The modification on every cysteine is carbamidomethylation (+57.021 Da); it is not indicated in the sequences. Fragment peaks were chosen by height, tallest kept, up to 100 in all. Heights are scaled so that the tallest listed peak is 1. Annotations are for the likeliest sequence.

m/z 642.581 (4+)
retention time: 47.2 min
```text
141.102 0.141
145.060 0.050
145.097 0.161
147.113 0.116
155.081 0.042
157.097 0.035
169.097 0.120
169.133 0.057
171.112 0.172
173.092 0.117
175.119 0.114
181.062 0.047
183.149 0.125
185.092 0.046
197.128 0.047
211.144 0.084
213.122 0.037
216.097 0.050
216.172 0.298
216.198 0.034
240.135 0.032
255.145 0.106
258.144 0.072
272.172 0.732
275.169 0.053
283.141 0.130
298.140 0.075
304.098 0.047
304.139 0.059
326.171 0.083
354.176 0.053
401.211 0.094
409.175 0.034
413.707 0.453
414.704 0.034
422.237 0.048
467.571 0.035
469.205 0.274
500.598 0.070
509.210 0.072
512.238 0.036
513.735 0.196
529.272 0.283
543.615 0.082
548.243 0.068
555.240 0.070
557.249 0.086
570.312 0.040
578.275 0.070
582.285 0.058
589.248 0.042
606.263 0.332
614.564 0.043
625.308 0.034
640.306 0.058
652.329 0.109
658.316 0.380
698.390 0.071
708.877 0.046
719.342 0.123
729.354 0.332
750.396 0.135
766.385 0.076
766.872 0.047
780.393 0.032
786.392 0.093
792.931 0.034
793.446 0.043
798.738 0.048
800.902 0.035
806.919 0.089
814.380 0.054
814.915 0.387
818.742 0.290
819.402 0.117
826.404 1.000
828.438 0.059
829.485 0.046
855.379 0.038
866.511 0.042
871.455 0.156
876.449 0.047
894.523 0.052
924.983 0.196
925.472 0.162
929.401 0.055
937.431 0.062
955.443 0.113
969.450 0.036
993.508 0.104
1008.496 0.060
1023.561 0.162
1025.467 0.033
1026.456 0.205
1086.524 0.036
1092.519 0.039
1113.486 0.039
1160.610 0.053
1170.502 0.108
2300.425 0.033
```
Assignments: int PA-CO at 141.102, int PG at 155.081, int PS-CO at 157.097, int PA at 169.097, int PV-CO at 169.133, y1 at 175.119, a2 at 183.149, int PS at 185.092, int PV at 197.128, b2 at 211.144, y2-NH3 at 255.145, y2 at 272.172, int PGQ at 283.141, int EPA at 298.140, int PVE at 326.171, int PGQA at 354.176, y3 at 401.211, y7(2+) at 413.707, int PGQAD at 469.205, y4-NH3 at 512.238, y4 at 529.272, int PAEQE at 555.240, b6 at 582.285, int PGQADH at 606.263, y5-H2O at 640.306, b12(2+) at 652.329, y5 at 658.316, b13(2+) at 708.877, b7 at 719.342, y6 at 729.354, y13-H2O(2+) at 750.396, y21(3+) at 786.392, y22(3+) at 818.742, y7 at 826.404, b16(2+) at 871.455, y15(2+) at 876.449, y16(2+) at 924.983, y8-H2O at 937.431, y8 at 955.443, y17(2+) at 993.508
Sequence: IPGQADHPSFRPLPVEPAEQEPR - 99%
PTMs: none
Chemical formula: C114H175N33O35
Calculated mass: 2566.2928 Da
Intensity explained: 60%
Cleavages seen: 15 of 22
From protein: Rab effector Noc2 (RPH3AL, Q58D79)
Measured neutral mass: 2566.295 Da
Order not shown by the fragments: G3-D6, S9-P12, P14-V15

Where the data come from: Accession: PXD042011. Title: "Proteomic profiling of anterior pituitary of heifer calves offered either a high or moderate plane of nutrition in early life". The specimen is from Bos taurus. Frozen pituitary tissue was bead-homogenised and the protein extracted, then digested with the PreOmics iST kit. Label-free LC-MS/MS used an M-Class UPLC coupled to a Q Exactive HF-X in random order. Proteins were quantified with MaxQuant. Conditions of this sample: material: anterior pituitary; time: 21 weeks of age. Proteolysis was carried out with trypsin. Fragmentation mode: HCD.